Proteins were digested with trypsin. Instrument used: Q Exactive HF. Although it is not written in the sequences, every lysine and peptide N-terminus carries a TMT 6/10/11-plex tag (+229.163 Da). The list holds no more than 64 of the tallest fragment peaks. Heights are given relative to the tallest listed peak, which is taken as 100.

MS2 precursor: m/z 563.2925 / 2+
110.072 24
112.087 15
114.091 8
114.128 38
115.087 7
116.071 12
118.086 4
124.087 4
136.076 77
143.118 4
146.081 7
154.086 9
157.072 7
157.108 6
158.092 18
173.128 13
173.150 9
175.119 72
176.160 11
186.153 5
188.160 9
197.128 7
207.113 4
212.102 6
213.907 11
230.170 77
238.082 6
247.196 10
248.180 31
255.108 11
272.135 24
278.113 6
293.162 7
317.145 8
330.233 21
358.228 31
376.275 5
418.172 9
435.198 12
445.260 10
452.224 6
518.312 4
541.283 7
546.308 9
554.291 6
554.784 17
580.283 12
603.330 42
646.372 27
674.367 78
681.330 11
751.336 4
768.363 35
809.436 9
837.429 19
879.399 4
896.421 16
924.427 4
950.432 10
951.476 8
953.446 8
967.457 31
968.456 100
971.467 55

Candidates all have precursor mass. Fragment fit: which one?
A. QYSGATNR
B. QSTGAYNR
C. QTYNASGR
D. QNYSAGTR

Answer: B
For the b and y ions, the match counts are 5 for A, 12 for B, 4 for C and 4 for D.

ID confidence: 99%
Annotated peaks: 112.087 is imm R-NH3, 136.076 is imm Y, 157.108 is y1-H2O, 158.092 is y1-NH3, 175.119 is y1, 230.170 is cleaved tag, 272.135 is y2-NH3, 278.113 is YN internal, 317.145 is STGA internal, 330.233 is a1, 358.228 is b1, 435.198 is y3-NH3, 445.260 is b2, 452.224 is y3, 518.312 is a3, 546.308 is b3, 554.291 is p-H2O++, 554.784 is p-NH3++, 580.283 is y5, 603.330 is b4, 646.372 is a5, 674.367 is b5, 681.330 is y6, 751.336 is y7-NH3, 768.363 is y7, 809.436 is a6, 837.429 is b6, 951.476 is b7